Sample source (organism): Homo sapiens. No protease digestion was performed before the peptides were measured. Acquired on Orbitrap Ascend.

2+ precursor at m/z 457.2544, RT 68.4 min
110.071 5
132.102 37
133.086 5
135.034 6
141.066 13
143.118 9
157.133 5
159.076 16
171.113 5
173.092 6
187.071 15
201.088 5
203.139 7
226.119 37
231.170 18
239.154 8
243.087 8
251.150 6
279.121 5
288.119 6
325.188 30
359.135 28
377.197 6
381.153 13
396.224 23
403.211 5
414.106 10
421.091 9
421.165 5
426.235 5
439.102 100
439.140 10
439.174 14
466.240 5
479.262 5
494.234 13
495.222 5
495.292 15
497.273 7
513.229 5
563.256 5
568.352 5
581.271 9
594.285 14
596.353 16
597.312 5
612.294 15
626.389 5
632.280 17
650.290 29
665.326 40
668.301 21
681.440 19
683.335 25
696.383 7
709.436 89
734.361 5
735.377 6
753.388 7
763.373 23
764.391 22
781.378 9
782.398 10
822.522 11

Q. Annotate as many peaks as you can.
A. y(1) +I at 132.102, y(2) +V at 231.170, y(6) at 626.389, b(2) +GE at 187.071, b(3) +T at 288.119, b(5) +PQ at 513.229, b(6) +V at 612.294, b(7) +A at 683.335, b(8) +V at 782.398, b(5)-H2O at 495.222, b(6)-H2O at 594.285, b(7)-H2O at 665.326, b(8)-H2O at 764.391, a(2) at 159.076, internal PQV at 325.188, internal PQVA at 396.224, internal TPQV at 426.235, internal PQVAV at 495.292

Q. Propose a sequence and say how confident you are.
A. GETPQVAVI
Conf.: almost certain, 99%